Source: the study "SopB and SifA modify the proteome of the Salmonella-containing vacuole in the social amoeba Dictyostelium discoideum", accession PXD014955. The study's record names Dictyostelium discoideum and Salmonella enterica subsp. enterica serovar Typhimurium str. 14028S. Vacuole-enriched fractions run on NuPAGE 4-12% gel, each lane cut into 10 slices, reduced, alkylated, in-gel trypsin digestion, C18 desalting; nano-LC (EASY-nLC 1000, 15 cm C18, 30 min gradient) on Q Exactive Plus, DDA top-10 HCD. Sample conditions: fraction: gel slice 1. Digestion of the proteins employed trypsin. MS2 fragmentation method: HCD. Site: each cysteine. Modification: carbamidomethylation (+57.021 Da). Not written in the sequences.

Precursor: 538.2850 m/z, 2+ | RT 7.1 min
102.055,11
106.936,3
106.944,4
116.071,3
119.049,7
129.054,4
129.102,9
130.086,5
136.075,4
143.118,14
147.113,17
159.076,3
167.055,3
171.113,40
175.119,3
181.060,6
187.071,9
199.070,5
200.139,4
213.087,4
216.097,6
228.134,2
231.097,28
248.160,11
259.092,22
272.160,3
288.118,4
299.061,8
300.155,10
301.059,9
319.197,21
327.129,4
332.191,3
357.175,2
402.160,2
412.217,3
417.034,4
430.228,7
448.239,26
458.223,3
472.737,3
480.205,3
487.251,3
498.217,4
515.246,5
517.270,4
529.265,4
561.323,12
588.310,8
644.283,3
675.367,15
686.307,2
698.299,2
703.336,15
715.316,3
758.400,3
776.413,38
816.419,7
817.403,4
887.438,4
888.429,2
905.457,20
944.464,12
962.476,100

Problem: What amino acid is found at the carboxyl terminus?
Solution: Lysine, i.e. K.

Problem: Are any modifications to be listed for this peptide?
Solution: None.

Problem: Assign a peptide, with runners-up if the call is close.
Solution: IGETNIEATK
Certainty: confident

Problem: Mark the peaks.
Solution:
y1 147.113
y2 248.160
y3 319.197
y4 448.239
y5 561.323
y6 675.367
y7 776.413
y8 905.457
y9 962.476
b2 171.113
b3 300.155
b5 515.246
y1-18 129.102
y1-17 130.086
y4-18 430.228
y7-18 758.400
y8-18 887.438
y8-17 888.429
y9-18 944.464
y9-18^2+ 472.737
b5-17 498.217
a2 143.118
a3 272.160
a5 487.251
GE-28 internal 159.076
GE internal 187.071
NI-28 internal 200.139
ET-18 internal 213.087
TN internal 216.097
NI internal 228.134
ET internal 231.097
GET internal 288.118
NIE internal 357.175
GETN internal 402.160
ETNI internal 458.223
E immonium 102.055

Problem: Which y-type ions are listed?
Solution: y1, y2, y3, y4, y5, y6, y7, y8 and y9.

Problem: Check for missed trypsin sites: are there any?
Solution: Zero missed sites.

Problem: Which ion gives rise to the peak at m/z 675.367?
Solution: At m/z 675.367 the ion is y6, which denotes the last 6 residues (NIEATK), charge 1+.

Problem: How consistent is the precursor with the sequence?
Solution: The calculated m/z equals 538.2851; accordingly, the error equals -0.2 ppm.